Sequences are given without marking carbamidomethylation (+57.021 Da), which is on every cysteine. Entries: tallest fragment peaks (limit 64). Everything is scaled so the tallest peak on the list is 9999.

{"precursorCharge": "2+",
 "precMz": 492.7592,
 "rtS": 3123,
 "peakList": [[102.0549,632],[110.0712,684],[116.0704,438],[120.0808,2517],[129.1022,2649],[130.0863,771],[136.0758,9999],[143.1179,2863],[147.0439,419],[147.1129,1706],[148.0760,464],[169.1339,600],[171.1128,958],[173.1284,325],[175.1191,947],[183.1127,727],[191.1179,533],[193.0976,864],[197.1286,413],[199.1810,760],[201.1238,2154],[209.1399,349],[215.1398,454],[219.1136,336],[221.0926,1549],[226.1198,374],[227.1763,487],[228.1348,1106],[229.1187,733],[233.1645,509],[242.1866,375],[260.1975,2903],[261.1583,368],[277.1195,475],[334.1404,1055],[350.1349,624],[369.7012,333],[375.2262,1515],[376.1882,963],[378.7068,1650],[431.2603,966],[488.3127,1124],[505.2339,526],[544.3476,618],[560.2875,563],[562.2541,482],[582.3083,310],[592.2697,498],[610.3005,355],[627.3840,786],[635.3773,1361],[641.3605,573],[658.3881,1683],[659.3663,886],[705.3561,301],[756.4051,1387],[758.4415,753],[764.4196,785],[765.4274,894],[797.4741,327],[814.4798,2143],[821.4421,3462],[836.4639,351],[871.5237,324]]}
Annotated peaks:
| m/z | ion |
|---|---|
| 102.05 | imm. E |
| 120.08 | imm. F |
| 129.10 | y1-H2O |
| 130.09 | y1-NH3 |
| 136.08 | imm. Y |
| 147.11 | y1 |
| 193.10 | a2 |
| 201.12 | internal ID-CO |
| 221.09 | b2 |
| 229.12 | internal ID |
| 233.16 | internal FI-CO |
| 242.19 | y2-H2O |
| 260.20 | y2 |
| 261.16 | internal FI |
| 277.12 | internal EF |
| 334.14 | internal GEF |
| 350.13 | b3 |
| 375.23 | y3 |
| 376.19 | internal FID |
| 488.31 | y4 |
| 505.23 | internal EFID |
| 635.38 | y5 |
| 764.42 | y6 |
| 821.44 | y7 |
Match: YGEFIDLK (firm, 99%)
Formula: C47H69N9O14 | Calculated mass: 983.4964 Da | Error: +7.6 ppm | Matched intensity: 57% | Bonds covered: 7 of 7 | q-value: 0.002 | Residues the ladder does not order: none

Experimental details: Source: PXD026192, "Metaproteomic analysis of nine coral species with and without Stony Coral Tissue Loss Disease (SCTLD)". Conditions of this sample: organism: Diploria labyrinthiformis; material: coral nubbin (tissue with skeleton). Cleaved with trypsin. MS instrument: Orbitrap Fusion Lumos.